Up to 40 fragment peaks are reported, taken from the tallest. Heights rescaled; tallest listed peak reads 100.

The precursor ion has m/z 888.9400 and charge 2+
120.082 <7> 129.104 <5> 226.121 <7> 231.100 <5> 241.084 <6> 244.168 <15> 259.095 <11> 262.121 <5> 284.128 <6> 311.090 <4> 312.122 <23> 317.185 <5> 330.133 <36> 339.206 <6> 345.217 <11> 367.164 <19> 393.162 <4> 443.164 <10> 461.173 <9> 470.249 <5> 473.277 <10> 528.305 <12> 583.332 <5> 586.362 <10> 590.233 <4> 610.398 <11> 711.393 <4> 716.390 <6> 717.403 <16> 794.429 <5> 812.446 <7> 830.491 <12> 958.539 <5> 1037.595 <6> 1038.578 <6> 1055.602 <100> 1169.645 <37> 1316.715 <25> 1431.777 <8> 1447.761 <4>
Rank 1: EEAMFNPQLMIQTPK (0.99)
Mods: none | Formula: C78H125N19O24S2 | Precursor error: +3.8 ppm | Explained intensity: 84% | Source protein: Protein patched homolog 1 (PTCH1, Q13635) | Taxon: Homo sapiens | Stretches of unproven order: P7-Q8, P14-K15
Peaks accounted for: 1055.60 [y9+] | 1169.65 [y10+] | 330.13 [b3+] | 1316.72 [y11+] | 312.12 [b3-H2O+] | 717.40 [y6+] | 244.17 [y2+] | 830.49 [y7+] | 528.31 [y9++] | 259.10 [b2+] | 345.22 [y3+] | 443.16 [b4-H2O+] | 473.28 [y4+] | 586.36 [y5+] | 461.17 [b4+] | 226.12 [int PQ] | 120.08 [imm. F] | 241.08 [b2-H2O+] | 339.21 [int PQL] | 1037.60 [y9-H2O+] | 1038.58 [y9-NH3+] | 470.25 [int PQLM] | 262.12 [int FN] | 231.10 [a2+] | 583.33 [int PQLMI] | 129.10 [y1-H2O+] | 711.39 [int PQLMIQ] | 1447.76 [y12+] | 590.23 [b5-H2O+] | 393.16 [int MFN]

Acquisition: Organism(s): Homo sapiens. Fragment ions were generated by HCD.